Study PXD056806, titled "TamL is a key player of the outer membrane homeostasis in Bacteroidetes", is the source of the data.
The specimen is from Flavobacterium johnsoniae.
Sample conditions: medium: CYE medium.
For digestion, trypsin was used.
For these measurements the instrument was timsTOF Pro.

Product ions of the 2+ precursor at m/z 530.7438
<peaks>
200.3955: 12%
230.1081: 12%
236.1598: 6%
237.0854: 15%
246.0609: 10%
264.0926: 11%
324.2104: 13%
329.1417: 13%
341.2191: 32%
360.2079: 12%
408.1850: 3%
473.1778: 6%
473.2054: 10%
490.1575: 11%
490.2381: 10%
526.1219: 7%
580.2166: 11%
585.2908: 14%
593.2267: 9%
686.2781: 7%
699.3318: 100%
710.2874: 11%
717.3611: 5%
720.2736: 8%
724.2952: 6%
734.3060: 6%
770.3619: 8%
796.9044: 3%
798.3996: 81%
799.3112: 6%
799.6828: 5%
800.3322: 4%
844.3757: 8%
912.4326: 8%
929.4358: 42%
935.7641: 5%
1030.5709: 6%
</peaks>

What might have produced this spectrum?
MMVNDEPPK, probability 0.99

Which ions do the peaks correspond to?
y3 at 341.22 | y5 at 585.29 | y6 at 699.33 | b6 at 720.27 | y7 at 798.40 | b7-H2O at 799.31 | y8 at 929.44

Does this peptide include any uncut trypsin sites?
No missed cleavages.

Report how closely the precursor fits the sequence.
theoretical_mz=530.7437; error=+0.1 ppm.